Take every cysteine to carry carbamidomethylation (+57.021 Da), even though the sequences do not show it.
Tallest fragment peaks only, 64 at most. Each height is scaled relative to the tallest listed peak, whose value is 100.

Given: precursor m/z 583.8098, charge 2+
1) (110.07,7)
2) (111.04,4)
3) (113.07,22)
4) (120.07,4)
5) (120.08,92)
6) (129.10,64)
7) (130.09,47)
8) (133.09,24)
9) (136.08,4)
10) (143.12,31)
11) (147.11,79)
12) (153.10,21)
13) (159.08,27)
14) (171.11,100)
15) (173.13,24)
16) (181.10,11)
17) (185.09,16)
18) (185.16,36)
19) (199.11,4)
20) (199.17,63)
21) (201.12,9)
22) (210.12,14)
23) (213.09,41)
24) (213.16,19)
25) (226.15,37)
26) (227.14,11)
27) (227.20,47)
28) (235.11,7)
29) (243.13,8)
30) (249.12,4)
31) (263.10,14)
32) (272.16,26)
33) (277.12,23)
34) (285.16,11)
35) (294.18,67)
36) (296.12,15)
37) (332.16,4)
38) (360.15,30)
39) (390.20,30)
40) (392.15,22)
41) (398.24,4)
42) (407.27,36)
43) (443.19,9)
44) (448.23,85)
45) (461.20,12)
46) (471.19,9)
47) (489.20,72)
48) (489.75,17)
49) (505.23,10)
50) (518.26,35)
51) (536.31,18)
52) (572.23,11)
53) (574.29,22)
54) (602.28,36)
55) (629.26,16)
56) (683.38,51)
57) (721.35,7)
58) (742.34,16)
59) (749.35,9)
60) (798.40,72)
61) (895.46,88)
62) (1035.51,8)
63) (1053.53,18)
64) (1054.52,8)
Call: LGTPDFELFK
Confidence in the match: confident, 99%
Elemental formula: C56H83N11O16; Precursor error: +2.7 ppm; Bonds covered: 9 of 9; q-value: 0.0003; Source protein: Alpha-1-B glycoprotein (A1BG, A0A8I3MIF9); Organism: Canis lupus; Precursor neutral mass: 1165.605 Da; Order not shown by the fragments: none
Peak annotations: b2 at 171.11; F immonium at 120.08; y7 at 895.46; y7^2 at 448.23; y1 at 147.11; y6 at 798.40; internal PDFE at 489.20; y2 at 294.18; y1-H2O at 129.10; y5 at 683.38; y1-NH3 at 130.09; internal PD at 213.09; internal PDFEL at 602.28; y3 at 407.27; y9-H2O^2 at 518.26; a2 at 143.12; internal PDF at 360.15; internal FEL at 390.20; internal GT at 159.08; b3 at 272.16; internal FE at 277.12; internal DFE at 392.15; b2-H2O at 153.10; y4 at 536.31; y9 at 1053.53; y8-H2O^2 at 489.75; internal PD-CO at 185.09; b7-H2O at 742.34; internal DF at 263.10; internal TPDF at 461.20; internal TP-H2O at 181.10; internal DFEL at 505.23; internal PDFELF at 749.35; internal EL at 243.13; y9-H2O at 1035.51; internal DF-CO at 235.11; internal TP at 199.11; internal FE-CO at 249.12

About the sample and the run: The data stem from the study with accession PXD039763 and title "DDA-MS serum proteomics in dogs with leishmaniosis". The sample comes from Canis lupus familiaris. Recorded for this sample: material: serum; extract: SCX elution 100 mM NH4HCO3. The digesting enzyme was trypsin. Spectra were acquired on Q Exactive.